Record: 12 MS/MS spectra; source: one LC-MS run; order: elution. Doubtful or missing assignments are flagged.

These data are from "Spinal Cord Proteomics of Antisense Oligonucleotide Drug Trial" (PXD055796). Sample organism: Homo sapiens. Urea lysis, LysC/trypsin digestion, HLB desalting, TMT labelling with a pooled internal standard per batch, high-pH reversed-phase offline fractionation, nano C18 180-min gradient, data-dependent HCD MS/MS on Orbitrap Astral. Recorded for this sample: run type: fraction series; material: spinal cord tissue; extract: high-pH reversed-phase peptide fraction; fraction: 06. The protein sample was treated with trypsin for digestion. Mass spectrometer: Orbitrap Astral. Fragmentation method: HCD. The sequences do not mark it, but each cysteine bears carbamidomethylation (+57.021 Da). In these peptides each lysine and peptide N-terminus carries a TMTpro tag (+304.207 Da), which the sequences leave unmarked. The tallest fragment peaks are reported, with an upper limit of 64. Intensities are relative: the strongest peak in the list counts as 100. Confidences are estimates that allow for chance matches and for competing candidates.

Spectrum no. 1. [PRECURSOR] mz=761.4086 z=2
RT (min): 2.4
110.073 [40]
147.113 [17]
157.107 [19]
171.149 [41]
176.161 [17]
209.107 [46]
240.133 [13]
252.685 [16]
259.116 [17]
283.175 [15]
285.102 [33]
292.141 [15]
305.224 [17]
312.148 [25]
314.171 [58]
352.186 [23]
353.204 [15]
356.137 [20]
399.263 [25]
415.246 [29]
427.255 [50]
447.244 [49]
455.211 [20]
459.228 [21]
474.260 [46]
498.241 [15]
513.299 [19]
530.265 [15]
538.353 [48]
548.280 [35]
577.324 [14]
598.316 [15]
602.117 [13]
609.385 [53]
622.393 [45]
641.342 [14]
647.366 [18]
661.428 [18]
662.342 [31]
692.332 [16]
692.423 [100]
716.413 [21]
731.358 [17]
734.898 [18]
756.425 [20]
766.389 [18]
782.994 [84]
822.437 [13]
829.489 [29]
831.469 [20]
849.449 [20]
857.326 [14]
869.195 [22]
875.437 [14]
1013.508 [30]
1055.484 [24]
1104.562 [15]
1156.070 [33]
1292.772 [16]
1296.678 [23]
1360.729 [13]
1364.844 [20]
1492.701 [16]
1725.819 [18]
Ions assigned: none made
Possible identities: none found

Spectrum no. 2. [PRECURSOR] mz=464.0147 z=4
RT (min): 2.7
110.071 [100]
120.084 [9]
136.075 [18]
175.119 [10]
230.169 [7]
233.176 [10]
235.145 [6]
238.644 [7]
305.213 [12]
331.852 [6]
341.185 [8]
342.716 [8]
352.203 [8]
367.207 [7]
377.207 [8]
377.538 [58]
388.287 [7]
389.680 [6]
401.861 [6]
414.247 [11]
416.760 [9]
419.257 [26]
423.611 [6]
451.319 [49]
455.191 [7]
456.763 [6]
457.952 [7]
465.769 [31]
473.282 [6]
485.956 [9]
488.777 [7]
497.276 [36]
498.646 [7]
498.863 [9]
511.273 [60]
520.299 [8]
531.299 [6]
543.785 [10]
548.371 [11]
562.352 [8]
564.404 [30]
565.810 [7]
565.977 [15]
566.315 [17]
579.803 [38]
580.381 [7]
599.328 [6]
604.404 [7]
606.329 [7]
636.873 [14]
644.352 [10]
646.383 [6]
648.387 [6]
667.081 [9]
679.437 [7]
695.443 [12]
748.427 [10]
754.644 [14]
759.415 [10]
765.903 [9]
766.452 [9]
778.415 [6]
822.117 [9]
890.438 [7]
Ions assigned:
  451.319 y1
  564.404 y2
  695.443 y3
  748.427 b4
  511.273 b6^2+
  579.803 b7^2+
  110.071 immonium H
  305.213 whole tag
Possible identities:
#1 REASICHMLK (moderate, 75%)

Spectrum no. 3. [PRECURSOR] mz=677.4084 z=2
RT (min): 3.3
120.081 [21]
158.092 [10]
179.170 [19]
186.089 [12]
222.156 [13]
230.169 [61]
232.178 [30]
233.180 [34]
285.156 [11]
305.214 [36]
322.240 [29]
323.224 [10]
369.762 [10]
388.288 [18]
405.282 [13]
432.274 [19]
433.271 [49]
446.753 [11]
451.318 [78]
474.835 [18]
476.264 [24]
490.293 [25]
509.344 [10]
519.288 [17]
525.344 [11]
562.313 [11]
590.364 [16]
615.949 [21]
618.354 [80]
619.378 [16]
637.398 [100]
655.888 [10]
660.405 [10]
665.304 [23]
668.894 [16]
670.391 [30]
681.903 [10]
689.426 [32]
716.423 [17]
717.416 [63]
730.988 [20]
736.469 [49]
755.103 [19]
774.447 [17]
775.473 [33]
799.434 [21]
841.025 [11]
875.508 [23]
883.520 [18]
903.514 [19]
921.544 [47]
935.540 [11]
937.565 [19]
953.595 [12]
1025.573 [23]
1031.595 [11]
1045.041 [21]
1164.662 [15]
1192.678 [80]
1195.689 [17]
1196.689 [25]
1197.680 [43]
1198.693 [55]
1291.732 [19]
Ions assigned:
  451.318 y1
  637.398 y2
  490.293 b2
  660.405 b4
  717.416 b5
  689.426 a5
  668.894 precursor-NH3^2+
  305.214 whole tag
Possible identities:
#1 NAGIGWK (very weak, 35%)
#2 QGNLGEK (very weak, 10%)
The fragments do not clearly separate these candidates.

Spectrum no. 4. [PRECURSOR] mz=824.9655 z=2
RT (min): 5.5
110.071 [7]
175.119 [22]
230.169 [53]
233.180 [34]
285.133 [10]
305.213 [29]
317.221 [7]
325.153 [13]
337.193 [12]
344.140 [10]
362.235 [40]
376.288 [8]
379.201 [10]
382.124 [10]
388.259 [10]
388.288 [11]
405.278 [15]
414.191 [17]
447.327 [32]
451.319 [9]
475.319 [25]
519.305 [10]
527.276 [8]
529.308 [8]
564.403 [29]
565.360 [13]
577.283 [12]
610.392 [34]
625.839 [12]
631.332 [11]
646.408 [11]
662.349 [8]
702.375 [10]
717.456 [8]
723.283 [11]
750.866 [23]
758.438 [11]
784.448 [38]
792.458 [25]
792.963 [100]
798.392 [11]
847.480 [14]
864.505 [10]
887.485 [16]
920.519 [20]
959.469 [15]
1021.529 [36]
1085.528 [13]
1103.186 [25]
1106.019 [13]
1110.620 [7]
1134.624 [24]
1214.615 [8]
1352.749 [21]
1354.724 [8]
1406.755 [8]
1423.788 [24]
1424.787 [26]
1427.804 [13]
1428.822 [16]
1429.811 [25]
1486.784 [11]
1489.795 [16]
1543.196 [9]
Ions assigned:
  451.319 y1
  564.403 y2
  864.505 y5
  362.235 b1
  475.319 b2
  1085.528 b7
  847.480 y5-NH3
  792.458 b5-CH4SO
  1021.529 b7-CH4SO
  447.327 a2
  610.392 a3
  792.963 precursor-CH4SO^2+
  305.213 whole tag
Possible identities:
#1 GLYM[Oxidation]ANDLK (moderate, 70%)

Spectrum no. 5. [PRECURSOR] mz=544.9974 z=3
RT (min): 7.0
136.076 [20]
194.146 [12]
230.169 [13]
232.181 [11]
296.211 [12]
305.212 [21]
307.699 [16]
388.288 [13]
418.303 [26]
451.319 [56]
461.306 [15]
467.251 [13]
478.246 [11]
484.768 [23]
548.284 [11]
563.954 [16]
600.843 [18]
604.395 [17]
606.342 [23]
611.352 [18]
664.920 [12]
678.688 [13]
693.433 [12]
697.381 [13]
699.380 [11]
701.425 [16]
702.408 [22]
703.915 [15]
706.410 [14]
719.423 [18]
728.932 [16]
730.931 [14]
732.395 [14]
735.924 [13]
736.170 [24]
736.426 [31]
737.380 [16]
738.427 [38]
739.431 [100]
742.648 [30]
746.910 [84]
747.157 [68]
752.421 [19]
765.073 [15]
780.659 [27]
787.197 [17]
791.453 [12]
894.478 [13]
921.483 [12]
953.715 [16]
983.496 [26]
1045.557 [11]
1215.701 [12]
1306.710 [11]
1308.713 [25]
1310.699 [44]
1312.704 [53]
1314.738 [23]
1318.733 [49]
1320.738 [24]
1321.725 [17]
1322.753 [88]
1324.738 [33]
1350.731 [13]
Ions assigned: none made
Possible identities: unidentified

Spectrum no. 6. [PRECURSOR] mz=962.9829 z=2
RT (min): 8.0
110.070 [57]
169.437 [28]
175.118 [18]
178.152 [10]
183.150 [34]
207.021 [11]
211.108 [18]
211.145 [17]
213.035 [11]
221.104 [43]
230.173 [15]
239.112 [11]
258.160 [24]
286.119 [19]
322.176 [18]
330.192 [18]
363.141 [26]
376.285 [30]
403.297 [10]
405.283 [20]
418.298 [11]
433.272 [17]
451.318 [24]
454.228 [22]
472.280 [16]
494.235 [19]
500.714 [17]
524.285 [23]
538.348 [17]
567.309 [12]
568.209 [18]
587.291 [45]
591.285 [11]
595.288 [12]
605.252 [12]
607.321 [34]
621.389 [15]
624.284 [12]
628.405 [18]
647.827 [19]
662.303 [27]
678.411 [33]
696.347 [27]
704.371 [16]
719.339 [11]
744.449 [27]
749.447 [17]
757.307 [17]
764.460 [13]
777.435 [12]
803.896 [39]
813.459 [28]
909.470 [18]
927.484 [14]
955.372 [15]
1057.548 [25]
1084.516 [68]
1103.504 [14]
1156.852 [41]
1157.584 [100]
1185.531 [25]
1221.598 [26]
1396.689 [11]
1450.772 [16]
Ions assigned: none made
Possible identities: no peptide assigned

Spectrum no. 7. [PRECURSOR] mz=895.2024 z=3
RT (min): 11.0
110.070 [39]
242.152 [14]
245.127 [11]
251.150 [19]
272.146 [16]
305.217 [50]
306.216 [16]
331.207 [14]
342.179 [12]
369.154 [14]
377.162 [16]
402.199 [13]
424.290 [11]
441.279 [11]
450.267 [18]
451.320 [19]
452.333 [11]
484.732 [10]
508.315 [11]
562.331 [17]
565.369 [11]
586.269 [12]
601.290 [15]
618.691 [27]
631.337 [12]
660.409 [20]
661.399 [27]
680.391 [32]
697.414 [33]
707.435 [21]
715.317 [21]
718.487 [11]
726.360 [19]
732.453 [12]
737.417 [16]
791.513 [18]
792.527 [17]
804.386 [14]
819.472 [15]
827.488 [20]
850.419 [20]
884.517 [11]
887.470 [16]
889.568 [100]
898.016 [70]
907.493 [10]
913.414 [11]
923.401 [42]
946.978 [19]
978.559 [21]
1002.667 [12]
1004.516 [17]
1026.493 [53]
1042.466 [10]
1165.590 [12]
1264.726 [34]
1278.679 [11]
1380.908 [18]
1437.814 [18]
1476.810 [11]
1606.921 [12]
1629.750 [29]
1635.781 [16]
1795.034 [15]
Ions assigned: none made
Possible identities: unassigned

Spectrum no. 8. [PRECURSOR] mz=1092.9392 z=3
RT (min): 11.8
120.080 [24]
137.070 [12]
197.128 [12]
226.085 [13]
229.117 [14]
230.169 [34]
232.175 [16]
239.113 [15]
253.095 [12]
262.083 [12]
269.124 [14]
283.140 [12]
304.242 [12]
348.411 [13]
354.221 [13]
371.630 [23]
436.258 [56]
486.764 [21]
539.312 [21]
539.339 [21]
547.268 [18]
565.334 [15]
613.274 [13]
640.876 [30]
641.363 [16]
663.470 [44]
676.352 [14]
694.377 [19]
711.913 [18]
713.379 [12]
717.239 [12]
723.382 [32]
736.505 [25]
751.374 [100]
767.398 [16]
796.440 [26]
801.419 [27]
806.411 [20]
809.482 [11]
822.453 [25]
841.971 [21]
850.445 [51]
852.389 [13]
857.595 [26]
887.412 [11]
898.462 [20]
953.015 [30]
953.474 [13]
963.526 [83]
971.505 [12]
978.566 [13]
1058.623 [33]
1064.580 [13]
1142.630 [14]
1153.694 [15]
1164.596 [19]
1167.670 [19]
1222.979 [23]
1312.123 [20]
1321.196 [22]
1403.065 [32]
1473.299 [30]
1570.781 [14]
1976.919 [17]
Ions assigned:
  663.470 y3
  1142.630 y17^2+
  436.258 b1
  120.080 immonium F
Possible identities:
#1 MANVLCNRARLVSYLPGFCSLVK (weak, 40%)

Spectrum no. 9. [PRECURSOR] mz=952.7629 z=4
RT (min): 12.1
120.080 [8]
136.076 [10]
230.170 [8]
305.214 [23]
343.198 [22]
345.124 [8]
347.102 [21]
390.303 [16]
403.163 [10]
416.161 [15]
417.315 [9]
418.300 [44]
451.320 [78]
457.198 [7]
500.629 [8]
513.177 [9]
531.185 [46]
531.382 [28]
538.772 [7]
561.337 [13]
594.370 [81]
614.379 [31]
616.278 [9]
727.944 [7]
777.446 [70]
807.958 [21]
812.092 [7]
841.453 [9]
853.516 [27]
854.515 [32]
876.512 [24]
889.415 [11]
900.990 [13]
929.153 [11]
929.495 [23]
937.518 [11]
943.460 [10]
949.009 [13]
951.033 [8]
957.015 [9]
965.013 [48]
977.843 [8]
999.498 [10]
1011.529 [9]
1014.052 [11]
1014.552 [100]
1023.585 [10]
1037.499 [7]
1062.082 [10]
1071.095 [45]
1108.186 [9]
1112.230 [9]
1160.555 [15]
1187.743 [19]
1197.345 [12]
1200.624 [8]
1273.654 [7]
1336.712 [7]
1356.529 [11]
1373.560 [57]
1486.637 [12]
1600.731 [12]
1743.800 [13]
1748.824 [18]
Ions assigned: none made
Possible identities: unidentified

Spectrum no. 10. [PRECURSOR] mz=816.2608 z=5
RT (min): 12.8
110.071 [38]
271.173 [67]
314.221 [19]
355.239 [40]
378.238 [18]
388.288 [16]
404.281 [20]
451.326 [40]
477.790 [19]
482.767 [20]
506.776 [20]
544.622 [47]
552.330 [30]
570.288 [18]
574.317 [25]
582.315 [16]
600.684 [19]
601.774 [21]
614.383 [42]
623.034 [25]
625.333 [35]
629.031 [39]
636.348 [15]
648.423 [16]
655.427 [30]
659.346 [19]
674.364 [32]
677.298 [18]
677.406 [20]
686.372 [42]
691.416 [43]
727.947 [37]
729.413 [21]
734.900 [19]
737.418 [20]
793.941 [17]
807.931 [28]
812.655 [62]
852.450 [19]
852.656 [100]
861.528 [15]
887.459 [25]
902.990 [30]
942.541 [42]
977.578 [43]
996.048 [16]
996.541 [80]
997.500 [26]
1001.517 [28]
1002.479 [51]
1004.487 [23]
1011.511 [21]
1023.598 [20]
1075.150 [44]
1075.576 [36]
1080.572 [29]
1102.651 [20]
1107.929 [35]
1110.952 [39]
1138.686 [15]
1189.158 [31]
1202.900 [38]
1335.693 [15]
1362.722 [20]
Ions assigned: none made
Possible identities: no reliable match

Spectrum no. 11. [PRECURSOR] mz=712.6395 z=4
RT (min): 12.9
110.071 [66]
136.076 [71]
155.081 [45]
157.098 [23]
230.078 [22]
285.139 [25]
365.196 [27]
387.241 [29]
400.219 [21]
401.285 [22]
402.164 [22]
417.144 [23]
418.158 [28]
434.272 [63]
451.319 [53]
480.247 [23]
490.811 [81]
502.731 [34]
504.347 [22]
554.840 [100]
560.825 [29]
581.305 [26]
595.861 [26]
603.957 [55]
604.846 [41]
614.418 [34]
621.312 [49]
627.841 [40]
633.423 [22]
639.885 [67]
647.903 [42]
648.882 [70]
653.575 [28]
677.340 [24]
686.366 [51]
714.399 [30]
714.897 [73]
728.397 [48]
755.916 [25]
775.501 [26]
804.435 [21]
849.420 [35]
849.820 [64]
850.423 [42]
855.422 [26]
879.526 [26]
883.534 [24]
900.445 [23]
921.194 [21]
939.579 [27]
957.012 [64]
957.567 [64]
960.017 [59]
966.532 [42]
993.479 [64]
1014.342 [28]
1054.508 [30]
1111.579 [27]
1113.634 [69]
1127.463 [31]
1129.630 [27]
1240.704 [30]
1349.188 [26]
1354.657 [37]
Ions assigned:
  401.285 y3
  957.567 y8
  1129.630 y10
  434.272 b6^2+
  490.811 b7^2+
  554.840 b9^2+
  648.882 b11^2+
  639.885 b11-H2O^2+
  110.071 immonium H
  136.076 immonium Y
Possible identities:
#1 AAGIIHLGATSCYVGDNTDLIILR (strong, 90%)
Calculated monoisotopic mass: 2846.5285 Da; Matched intensity: 25%; Cleavages seen: 7 of 23; Protein: Adenylosuccinate lyase (ADSL, P30566)

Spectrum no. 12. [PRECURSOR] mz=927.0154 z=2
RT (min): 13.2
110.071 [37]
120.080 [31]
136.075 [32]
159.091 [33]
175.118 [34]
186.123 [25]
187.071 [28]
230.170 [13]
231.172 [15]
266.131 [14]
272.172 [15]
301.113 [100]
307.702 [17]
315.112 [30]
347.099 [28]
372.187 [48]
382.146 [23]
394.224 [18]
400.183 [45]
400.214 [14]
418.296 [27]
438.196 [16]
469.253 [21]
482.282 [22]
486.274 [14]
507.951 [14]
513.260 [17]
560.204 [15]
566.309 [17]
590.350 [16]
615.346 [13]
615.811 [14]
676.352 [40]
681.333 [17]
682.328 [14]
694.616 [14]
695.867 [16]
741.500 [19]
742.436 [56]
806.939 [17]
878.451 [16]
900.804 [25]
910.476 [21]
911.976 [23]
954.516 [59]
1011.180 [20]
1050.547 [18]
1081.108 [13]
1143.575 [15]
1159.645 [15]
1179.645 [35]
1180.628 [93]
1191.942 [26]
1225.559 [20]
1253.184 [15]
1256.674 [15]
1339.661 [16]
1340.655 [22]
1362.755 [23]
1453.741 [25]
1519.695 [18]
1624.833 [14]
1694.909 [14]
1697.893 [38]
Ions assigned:
  175.118 y1
  741.500 y6
  910.476 b5
  1339.661 b9
  1159.645 y10-H2O
  136.075 immonium Y
  159.091 immonium W
  1340.655 b9 iso1
Possible identities:
#1 WGQYASDVQLILR (moderate, 70%)